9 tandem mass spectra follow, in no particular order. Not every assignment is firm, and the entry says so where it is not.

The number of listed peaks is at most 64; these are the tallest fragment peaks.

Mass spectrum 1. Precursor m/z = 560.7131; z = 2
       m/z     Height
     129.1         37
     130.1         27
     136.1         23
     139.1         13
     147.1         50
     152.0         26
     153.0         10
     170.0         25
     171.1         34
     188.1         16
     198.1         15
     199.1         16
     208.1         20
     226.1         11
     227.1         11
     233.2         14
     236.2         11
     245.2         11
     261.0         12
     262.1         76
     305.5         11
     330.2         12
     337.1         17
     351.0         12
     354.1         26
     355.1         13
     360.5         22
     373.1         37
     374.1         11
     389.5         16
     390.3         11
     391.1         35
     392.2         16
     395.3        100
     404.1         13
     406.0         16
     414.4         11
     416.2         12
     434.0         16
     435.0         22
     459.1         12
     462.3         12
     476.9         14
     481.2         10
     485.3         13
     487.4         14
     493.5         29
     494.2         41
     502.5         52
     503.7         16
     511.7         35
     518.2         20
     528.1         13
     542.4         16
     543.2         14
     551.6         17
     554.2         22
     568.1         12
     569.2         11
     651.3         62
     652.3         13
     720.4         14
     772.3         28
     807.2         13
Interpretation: QSSS[+79.9663]PYEDK
Assignment confidence: highly likely, 95%
Ions assigned: y2 = 262.1, y5 = 651.3, y1 = 147.1, y1-H2O = 129.1, precursor-H3PO4++ = 511.7, y3 = 391.1, imm Y = 136.1, y4 = 554.2, precursor-H2O++ = 551.6, b2-NH3 = 199.1, a2 = 188.1, b2-H2O = 198.1, y6-H3PO4 = 720.4, y5 M+1 = 652.3, y7-H3PO4 = 807.2

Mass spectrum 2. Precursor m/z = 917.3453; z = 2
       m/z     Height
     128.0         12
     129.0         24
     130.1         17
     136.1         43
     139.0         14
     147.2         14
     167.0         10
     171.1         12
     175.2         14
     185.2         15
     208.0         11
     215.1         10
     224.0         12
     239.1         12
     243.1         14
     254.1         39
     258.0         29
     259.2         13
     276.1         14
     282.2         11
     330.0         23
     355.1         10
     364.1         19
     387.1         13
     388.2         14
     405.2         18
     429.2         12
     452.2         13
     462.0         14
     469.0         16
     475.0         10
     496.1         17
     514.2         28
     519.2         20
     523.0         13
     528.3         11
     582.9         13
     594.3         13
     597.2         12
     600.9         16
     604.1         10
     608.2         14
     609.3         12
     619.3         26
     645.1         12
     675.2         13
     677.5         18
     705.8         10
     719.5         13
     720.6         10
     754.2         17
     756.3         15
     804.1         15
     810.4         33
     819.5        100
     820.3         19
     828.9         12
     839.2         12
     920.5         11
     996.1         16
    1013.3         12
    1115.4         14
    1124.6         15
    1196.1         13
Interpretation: SPS[+79.9663]ES[+79.9663]AEETHTLEEK
Assignment confidence: about even, 40%
Runners-up: S[+79.9663]PSES[+79.9663]AEETHTLEEK, less likely, 30%; S[+79.9663]PS[+79.9663]ESAEETHTLEEK, less likely, 10%; SPS[+79.9663]ESAEET[+79.9663]HTLEEK, less likely, 5%
These differ only in where the modification sits.
Ions assigned, assuming the first: b3-H3PO4 = 254.1, y5 = 619.3, y1-H2O = 129.0, y3 = 405.2, y11++ = 677.5, b2 = 185.2, y6 = 756.3, y2 = 276.1, y9 = 1115.4, y3-NH3 = 388.2, y1 = 147.2, y3-H2O = 387.1, y7++ = 429.2, b2-H2O = 167.0

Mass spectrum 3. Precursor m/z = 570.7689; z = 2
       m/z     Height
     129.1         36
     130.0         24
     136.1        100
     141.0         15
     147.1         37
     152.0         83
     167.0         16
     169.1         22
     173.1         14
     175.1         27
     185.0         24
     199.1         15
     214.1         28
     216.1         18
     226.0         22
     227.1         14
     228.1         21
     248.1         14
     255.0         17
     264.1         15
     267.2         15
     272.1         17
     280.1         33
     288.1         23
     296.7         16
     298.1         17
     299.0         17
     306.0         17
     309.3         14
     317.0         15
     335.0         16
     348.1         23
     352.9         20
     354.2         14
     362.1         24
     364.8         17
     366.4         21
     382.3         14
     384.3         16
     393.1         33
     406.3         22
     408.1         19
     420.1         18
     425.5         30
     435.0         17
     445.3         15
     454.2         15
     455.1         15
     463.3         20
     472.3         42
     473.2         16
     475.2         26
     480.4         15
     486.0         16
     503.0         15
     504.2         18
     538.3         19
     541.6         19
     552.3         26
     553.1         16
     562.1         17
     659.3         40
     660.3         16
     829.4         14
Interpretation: VNTS[+79.9663]PSINTK
Assignment confidence: more likely than not, 75%
Runners-up: VNT[+79.9663]SPSINTK, less likely, 25%
These differ only in where the modification sits.
Ions assigned, assuming the first: y9-H3PO4++ = 472.3, y6 = 659.3, y1 = 147.1, y1-H2O = 129.1, b2 = 214.1, y4 = 475.2, y3 = 362.1, b3-NH3 = 298.1, y6 M+1 = 660.3, y8-H3PO4 = 829.4, y2 = 248.1

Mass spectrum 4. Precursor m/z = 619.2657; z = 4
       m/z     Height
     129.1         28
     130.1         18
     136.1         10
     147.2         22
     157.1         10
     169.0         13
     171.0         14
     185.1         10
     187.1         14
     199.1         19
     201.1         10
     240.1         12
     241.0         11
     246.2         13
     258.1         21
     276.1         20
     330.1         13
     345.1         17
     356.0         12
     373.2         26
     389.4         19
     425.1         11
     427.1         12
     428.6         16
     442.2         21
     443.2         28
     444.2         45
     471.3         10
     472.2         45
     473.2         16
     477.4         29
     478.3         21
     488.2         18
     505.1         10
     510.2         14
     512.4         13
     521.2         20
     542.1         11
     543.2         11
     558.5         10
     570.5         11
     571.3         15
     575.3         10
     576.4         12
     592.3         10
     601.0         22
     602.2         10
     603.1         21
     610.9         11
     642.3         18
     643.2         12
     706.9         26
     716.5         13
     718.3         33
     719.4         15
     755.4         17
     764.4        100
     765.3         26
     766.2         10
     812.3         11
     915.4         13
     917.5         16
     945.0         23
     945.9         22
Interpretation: RESVVS[+79.9663]GDDRAEEDMDDVLEK
Assignment confidence: almost certain, 99%
Ions assigned: b14-H3PO4++ = 764.4, b4 = 472.2, a4 = 444.2, y6 = 718.3, a1 or y1-H2O = 129.1, b3 = 373.2, b13-H3PO4++ = 706.9, b17-H3PO4++ = 945.0, y1 = 147.2, a2 or y2-H2O = 258.1, y2 = 276.1, y3 = 389.4, y4 = 488.2, b12-H3PO4++ = 642.3, a3 = 345.1, b4 M+1 = 473.2, b5 = 571.3, y6 M+1 = 719.4, b3++ = 187.1, b8-H3PO4 = 812.3, y4-NH3 = 471.3

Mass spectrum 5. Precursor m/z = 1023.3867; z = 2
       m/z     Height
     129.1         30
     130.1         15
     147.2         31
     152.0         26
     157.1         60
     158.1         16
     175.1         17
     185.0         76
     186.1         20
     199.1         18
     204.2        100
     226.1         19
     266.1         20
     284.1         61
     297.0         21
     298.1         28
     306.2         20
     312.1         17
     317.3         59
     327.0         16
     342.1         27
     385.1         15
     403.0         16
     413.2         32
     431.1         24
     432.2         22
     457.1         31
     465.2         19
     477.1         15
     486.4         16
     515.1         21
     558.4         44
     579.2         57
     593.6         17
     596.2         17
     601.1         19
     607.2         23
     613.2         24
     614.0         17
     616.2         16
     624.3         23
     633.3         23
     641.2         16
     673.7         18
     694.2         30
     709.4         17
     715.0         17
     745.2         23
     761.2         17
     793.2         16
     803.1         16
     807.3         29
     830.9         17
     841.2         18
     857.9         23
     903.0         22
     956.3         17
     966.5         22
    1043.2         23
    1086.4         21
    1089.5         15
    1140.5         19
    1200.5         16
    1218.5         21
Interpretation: SPVFS[+79.9663]DEDS[+79.9663]DLDFDIGK
Assignment confidence: almost certain, 98%
Ions assigned: y2 = 204.2, b2 = 185.0, b3 = 284.1, a2 = 157.1, y3 = 317.3, y5 = 579.2, b4-H2O = 413.2, y1 = 147.2, y6 = 694.2, y7 = 807.3, b4 = 431.1, b3-H2O = 266.1, a4 = 403.0, y9 = 1089.5

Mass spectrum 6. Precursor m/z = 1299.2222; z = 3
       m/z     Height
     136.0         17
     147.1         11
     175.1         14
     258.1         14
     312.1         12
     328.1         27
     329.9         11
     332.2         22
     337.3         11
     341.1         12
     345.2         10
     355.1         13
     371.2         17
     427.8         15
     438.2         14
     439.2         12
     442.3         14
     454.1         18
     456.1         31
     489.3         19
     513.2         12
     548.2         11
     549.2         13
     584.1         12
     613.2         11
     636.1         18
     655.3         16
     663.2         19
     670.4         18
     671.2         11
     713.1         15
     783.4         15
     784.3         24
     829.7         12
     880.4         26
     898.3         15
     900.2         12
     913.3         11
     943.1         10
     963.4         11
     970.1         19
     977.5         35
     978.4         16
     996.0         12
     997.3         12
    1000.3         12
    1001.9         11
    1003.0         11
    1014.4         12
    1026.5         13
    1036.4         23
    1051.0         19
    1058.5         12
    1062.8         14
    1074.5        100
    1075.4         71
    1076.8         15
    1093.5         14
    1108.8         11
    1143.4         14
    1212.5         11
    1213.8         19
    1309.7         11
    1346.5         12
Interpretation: no reliable match

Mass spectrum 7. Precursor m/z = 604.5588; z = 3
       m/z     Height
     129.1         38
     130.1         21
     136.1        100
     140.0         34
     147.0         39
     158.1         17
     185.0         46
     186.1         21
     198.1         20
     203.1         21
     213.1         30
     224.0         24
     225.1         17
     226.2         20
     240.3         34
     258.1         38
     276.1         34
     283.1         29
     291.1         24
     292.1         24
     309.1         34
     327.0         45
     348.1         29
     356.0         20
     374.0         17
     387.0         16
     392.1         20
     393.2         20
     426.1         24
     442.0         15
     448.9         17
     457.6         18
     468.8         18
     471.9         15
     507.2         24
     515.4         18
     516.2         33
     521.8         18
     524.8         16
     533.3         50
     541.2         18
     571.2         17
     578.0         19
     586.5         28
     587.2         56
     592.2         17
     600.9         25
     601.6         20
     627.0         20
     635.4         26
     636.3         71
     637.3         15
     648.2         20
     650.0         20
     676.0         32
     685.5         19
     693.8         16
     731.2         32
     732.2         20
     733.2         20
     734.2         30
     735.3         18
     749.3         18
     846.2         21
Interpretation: ETNVS[+79.9663]KEDT[+79.9663]DQEEK
Assignment confidence: highly likely, 85%
Runners-up: ET[+79.9663]NVS[+79.9663]KEDTDQEEK, less likely, 10%
These differ only in where the modification sits.
Ions assigned, assuming the first: y4 = 533.3, b3-H2O = 327.0, y1 = 147.0, y1-H2O = 129.1, y2 = 276.1, y6-H3PO4 = 731.2, y11++ = 734.2, b2-H2O = 213.1, a2 or y3++ = 203.1, y5 = 648.2

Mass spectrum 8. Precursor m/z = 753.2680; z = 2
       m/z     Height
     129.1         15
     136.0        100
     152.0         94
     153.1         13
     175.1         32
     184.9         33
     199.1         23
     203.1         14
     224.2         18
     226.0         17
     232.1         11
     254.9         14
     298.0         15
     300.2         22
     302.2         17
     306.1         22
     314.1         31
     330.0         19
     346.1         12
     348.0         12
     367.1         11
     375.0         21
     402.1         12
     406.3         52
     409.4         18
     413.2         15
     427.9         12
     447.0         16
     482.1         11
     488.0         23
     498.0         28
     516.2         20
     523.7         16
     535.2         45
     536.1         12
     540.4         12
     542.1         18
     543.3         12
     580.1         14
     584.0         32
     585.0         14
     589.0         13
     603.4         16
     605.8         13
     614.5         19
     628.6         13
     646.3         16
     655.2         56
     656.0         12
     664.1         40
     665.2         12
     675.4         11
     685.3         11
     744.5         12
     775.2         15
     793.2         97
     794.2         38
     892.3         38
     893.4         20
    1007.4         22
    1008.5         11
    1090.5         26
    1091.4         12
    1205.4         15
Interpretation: DSDT[+79.9663]DVEEESSGR
Assignment confidence: more likely than not, 80%
Runners-up: DS[+79.9663]DTDVEEESSGR, less likely, 20%
These differ only in where the modification sits.
Ions assigned, assuming the first: y7 = 793.2, y4 = 406.3, y5 = 535.2, y6 = 664.1, y7 M+1 = 794.2, y8 = 892.3, b2-H2O = 184.9, y1 or a2 = 175.1, y10-H3PO4 = 1090.5, y9 = 1007.4, b3-H2O = 300.2, b5-H3PO4 = 516.2, y8 M+1 = 893.4, y3-NH3 = 302.2, y6-H2O = 646.3, y8++ = 447.0, y11-H3PO4++ = 603.4, y7-H2O = 775.2, y11-H3PO4 = 1205.4, b2 = 203.1, precursor-H2O++ = 744.5, y10-H3PO4 M+1 = 1091.4, y6 M+1 = 665.2, y5 M+1 = 536.1, y2 = 232.1, y9 M+1 = 1008.5

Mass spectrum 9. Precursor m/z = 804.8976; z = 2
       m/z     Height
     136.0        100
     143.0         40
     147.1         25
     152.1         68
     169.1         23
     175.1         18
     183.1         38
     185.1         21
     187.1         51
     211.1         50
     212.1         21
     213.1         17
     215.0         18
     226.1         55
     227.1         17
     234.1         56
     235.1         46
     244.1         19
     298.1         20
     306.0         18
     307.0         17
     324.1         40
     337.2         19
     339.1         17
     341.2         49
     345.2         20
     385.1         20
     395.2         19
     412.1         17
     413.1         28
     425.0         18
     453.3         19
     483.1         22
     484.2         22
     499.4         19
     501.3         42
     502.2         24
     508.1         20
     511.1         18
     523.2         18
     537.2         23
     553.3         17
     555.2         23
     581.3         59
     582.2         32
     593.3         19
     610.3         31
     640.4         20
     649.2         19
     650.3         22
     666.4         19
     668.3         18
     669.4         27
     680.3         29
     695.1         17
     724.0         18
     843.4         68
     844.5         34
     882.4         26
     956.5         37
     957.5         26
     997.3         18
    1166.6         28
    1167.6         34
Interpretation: AASDPLLSSVS[+79.9663]PAVSK
Assignment confidence: more likely than not, 80%
Runners-up: AASDPLLSSVSPAVS[+79.9663]K, less likely, 5%; AASDPLLSS[+79.9663]VSPAVSK, less likely, 5%
These differ only in where the modification sits.
Ions assigned, assuming the first: y9-H3PO4 = 843.4, y2 = 234.1, y5 = 501.3, b2 = 143.0, y10-H3PO4 = 956.5, y9-H3PO4 M+1 = 844.5, y11 = 1167.6, y12-H3PO4 = 1166.6, y7-H3PO4 = 669.4, y10-H3PO4 M+1 = 957.5, y1 = 147.1, b6 = 555.2, b6-H2O = 537.2, b7-H2O or y6-H2O = 650.3, b4 = 345.2, a7 = 640.4, y6 or b7 = 668.3

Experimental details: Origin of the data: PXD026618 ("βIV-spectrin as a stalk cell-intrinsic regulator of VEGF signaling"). Source organism: Mus musculus. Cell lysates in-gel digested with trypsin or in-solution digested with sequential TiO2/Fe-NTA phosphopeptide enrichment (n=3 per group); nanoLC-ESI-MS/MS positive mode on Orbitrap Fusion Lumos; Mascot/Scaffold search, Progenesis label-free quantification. Acquisition instrument: Orbitrap Fusion Lumos. The fragment scans are low resolution (about ±0.5 m/z).